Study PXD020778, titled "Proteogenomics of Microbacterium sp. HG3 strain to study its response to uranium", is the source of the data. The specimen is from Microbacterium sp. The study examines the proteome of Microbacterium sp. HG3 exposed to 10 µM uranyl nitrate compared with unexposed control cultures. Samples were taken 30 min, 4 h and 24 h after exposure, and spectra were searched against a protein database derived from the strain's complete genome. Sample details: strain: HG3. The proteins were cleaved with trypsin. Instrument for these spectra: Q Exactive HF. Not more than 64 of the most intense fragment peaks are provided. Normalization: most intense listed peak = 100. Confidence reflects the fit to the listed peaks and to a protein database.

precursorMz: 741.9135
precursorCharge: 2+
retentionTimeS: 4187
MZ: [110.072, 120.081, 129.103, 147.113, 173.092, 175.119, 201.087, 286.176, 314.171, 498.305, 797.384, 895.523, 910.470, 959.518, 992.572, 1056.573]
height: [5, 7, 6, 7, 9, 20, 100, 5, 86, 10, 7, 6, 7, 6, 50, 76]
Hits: {"AEIIPPAEM[+15.9949]LAAIK": 0.65, "AEIIPPAEM[+15.9949]LAALK": 0.20}
Leucine and isoleucine cannot be told apart here.
Neutral mass: 1481.812 Da
Matched peaks for the first candidate: 129.103 -> y1-H2O; 147.113 -> y1; 173.092 -> a2; 201.087 -> b2; 286.176 -> a3; 314.171 -> b3; 895.523 -> y9-CH4SO; 959.518 -> y9; 992.572 -> y10-CH4SO; 1056.573 -> y10